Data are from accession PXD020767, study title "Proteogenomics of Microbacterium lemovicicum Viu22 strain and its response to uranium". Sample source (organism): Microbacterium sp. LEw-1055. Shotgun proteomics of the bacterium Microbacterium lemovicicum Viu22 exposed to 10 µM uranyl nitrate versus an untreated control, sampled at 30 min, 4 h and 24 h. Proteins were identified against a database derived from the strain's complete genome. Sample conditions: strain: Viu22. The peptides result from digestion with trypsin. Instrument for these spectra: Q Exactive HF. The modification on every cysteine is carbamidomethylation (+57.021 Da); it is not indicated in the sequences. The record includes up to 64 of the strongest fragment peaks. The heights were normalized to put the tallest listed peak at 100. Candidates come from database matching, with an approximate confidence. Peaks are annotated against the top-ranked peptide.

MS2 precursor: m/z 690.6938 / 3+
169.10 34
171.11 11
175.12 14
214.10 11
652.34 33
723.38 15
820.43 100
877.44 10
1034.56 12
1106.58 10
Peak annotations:
175.12,y(1) +R
652.34,y(5)
723.38,y(6) +A
820.43,y(7) +P
1034.56,y(9) +LT
169.10,b(2)-18
171.11,internal GI
Peptide: VSFGEFGIQALTPAYVTNR [0.90]
Modified residues: none
Mass error: +0.7 ppm
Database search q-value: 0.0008
Protein: Large ribosomal subunit protein uL16 (rplP, A0A4Y3QIN6)
Location: 27-45
Measured neutral mass: 2069.060 Da
Order taken from the database: V1-A10, L11-T12, Y15-N18